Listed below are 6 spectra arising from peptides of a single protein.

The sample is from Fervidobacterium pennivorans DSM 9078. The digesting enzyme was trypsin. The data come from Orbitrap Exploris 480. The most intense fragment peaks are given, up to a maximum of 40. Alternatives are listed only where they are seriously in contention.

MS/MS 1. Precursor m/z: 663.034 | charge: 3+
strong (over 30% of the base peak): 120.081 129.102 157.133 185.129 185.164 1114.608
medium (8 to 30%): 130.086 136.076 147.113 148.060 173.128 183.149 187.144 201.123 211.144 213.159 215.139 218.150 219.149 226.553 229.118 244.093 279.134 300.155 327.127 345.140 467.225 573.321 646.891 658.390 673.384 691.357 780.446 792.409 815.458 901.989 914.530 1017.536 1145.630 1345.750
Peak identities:
157.133	a(2)
129.102	y(1)-H2O
185.129	b(2)
901.989	y(16)²⁺
218.150	y(2)
1017.536	y(9)
147.113	y(1)
1145.630	y(10)
201.123	y(2)-NH3
673.384	y(12)²⁺
345.140	internal DQT
1345.750	y(12)
658.390	y(6)
573.321	y(10)²⁺
130.086	y(1)-NH3
327.127	internal DQT-H2O
780.446	y(14)²⁺
300.155	b(3)
Putative peptide: ALDQTISIKDMIQQAIAK (prob. 0.99)

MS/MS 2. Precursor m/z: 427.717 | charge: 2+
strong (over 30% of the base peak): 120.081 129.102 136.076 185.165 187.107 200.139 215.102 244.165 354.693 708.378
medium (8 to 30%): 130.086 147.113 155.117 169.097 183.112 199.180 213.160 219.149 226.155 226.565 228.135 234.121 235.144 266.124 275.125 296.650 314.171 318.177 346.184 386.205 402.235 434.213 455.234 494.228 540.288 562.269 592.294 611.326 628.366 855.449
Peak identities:
187.107	y(2)-NH3
136.076	imm Y
129.102	y(1)-H2O
147.113	y(1)
235.144	a(2)
296.650	y(5)²⁺
592.294	y(5)
455.234	y(4)
130.086	y(1)-NH3
318.177	y(3)
346.184	y(6)²⁺
Putative peptide: YVHHNGK (prob. 0.99)

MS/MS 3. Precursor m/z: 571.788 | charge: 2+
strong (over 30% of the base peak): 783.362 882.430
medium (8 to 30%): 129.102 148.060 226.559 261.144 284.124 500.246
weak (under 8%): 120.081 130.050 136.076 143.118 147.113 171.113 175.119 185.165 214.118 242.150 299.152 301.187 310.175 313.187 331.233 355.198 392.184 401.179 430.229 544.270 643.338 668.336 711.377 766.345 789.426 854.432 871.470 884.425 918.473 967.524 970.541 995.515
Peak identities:
783.362	b(7)
882.430	b(8)
261.144	y(2)
500.246	b(4)
148.060	y(1)
284.124	internal PAD
401.179	b(3)
130.050	y(1)-H2O
668.336	b(6)
995.515	b(9)
967.524	a(9)
854.432	a(8)
299.152	b(5)²⁺
392.184	b(7)²⁺
Putative peptide: REDVPADVIE (prob. 0.99)

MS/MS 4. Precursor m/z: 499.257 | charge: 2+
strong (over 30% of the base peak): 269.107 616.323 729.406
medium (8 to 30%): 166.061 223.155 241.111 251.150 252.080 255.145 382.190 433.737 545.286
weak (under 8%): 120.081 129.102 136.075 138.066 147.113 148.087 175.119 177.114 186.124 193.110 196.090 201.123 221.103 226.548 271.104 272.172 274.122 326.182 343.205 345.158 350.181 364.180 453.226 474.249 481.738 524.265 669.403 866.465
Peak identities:
269.107	b(2)
729.406	y(7)
616.323	y(6)
382.190	b(3)
255.145	y(2)-NH3
241.111	a(2)
545.286	y(5)
223.155	internal HI-CO
433.737	y(8)²⁺
251.150	internal HI
866.465	y(8)
474.249	y(4)
175.119	y(1)
272.172	y(2)
326.182	y(3)-NH3
343.205	y(3)
274.122	internal AAM
345.158	internal AAMA
524.265	b(5)
364.180	b(3)-H2O
453.226	b(4)
Putative peptide: MHIAAMAPR (prob. 0.99)

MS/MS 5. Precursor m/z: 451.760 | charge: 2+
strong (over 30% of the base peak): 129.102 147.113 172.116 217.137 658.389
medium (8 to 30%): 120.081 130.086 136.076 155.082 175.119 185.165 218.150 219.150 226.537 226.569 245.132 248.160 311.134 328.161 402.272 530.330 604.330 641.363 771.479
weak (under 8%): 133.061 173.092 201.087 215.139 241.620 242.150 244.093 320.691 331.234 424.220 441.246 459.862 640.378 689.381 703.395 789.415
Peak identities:
217.137	a(2)
129.102	y(1)-H2O
147.113	y(1)
658.389	y(6)
130.086	y(1)-NH3
641.363	y(6)-NH3
218.150	y(2)
771.479	y(7)
328.161	internal QQA
530.330	y(5)
402.272	y(4)
245.132	b(2)
441.246	internal IQQA
242.150	internal IQ
331.234	y(3)
Putative peptide: MIQQAIAK (prob. 0.99)

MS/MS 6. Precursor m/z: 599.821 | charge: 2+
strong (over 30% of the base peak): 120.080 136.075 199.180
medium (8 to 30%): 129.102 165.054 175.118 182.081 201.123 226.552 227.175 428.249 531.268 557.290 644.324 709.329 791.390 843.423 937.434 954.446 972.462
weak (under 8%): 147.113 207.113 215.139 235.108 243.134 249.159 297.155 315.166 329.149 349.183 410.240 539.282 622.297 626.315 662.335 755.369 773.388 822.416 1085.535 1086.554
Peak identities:
199.180	a(2)
120.080	imm F
136.075	imm Y
227.175	b(2)
182.081	y(1)
972.462	y(8)
428.249	internal IEGK
843.423	y(7)
954.446	y(8)-H2O
243.134	internal IE
329.149	y(2)
315.166	internal EGK
207.113	internal SF-CO
215.139	internal IE-CO
235.108	internal SF
297.155	internal EGK-H2O
Putative peptide: IIEGKLESFY (prob. 0.99)

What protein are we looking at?
Elongation factor Ts (tsf, H9UB54).

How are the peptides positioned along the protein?
YVHHNGK (64-70), MHIAAMAPR (99-107), REDVPADVIE (111-120), IIEGKLESFY (143-152), ALDQTISIKDMIQQAIAK (163-180), MIQQAIAK (173-180).

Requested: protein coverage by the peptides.
Out of 197 residues, 54; that is 27%.